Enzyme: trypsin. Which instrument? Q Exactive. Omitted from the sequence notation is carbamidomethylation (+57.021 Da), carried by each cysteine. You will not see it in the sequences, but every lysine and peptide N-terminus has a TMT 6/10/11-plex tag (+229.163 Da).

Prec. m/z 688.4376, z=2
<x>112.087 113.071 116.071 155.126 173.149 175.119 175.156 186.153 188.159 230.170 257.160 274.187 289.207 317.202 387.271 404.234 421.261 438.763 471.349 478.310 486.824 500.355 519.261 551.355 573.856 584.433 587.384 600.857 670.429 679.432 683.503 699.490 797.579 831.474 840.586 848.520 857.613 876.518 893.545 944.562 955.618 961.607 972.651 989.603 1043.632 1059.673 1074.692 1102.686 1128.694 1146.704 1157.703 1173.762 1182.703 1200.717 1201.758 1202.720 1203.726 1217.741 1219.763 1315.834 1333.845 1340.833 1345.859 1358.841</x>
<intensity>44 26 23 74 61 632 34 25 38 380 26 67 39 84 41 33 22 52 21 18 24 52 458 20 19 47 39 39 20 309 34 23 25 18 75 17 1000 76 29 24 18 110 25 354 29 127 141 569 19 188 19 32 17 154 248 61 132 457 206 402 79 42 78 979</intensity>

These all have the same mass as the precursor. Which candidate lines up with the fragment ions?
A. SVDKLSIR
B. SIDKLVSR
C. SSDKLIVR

C

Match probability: 0.99
Labelled peaks: y5 (857.613) | y1 (175.119) | b6 (1102.686) | b3 (519.261) | whole tag (230.170) | b5 (989.603) | precursor-H2O++ (679.432) | b7 (1201.758) | a6 (1074.692) | y7 (1059.673) | a5 (961.607) | b1 (317.202) | b4 (876.518) | y5-NH3 (840.586) | y2 (274.187) | b4++ (438.763) | y4 (500.355) | internal-KLI (584.433) | imm. R-NH3 (112.087) | y3 (387.271) | a1 (289.207) | internal-KLIV (683.503) | b2 (404.234) | a7 (1173.762) | y2-NH3 (257.160) | y6++ (486.824) | internal-KL (471.349) | y6-NH3++ (478.310) | y6-NH3 (955.618) | a4 (848.520)